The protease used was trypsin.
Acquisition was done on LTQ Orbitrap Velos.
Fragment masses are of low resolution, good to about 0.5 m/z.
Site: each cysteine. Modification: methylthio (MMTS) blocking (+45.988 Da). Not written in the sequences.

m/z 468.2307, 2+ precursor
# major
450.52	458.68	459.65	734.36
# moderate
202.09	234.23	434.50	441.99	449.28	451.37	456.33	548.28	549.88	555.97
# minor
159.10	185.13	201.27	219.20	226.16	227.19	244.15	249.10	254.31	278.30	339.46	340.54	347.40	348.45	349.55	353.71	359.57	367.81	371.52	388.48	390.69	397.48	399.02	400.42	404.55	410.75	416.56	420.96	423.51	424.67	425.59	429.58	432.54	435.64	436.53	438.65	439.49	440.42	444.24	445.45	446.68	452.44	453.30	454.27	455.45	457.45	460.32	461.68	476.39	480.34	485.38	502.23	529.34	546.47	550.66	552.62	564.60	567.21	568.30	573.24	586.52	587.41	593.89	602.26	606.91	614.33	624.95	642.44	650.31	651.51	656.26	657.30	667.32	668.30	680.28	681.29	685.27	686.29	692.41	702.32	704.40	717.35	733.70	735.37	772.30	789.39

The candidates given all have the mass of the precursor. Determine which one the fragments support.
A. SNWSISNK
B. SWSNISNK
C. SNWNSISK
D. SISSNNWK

Option C, SNWNSISK. Ion matches (b and y): 9 for A, 4 for B, 12 for C and 5 for D.

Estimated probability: 99%
Interpreted peaks:
159.10,imm(W)
185.13,b2-17
202.09,b2
234.23,y2
347.40,y3
367.81,y6^2
424.67,y7^2
434.50,y4
435.64,y4 isotope
459.65,prec-18^2
502.23,b4
548.28,y5
702.32,b6
734.36,y6
735.37,y6 isotope
789.39,b7